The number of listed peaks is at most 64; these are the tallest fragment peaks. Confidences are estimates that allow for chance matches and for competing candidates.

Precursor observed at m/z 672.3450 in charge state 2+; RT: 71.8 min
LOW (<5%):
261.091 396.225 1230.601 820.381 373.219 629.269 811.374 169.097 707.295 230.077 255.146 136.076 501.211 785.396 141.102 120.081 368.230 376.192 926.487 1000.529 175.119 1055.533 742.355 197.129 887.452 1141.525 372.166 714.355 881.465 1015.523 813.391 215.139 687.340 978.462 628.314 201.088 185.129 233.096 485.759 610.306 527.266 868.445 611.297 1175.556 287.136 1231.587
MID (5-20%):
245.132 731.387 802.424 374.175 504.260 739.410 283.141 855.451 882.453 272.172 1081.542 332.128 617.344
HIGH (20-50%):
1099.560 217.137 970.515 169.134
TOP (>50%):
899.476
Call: LMEAPANIMTPR
Match confidence: 99%
Modified residues: none; Elemental formula: C57H98N16O17S2; Monoisotopic mass: 1342.6737 Da; Error: +1.3 ppm; Matched intensity: 77%; Cleavages seen: 11 of 11; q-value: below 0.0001; Protein: Cytosol aminopeptidase (g.25466, A0A1B6F785); Observed mass: 1342.675 Da; Residues whose order the peaks leave open: none
What each peak is: y8 899.48, y10 1099.56, a2 217.14, y9 970.52, b2 245.13, y6 731.39, y7 802.42, b3 374.18, y4 504.26, int PAN 283.14, y8-NH3 882.45, y2 272.17, y10-H2O 1081.54, int MEA 332.13, y5 617.34, int ME 261.09, int PANI 396.23, y11 1230.60, y3 373.22, int AP 169.10, y2-NH3 255.15, y7-NH3 785.40, int AP-CO 141.10, y1 175.12, y6-NH3 714.36, y8-H2O 881.47, int PANIMT 628.31, int EA 201.09, int MT 233.10, y9^2 485.76, int PANIM 527.27

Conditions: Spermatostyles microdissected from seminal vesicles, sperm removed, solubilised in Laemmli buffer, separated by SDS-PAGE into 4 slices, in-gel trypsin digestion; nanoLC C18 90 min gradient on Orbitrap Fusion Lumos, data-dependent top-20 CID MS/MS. Sample conditions: organism: Cuerna striata; material: spermatostyles (pooled from several males); extract: SDS-PAGE gel slice, in-gel tryptic digest; fraction: gel slice 2. The protease used was trypsin. Data acquired on Orbitrap Fusion Lumos.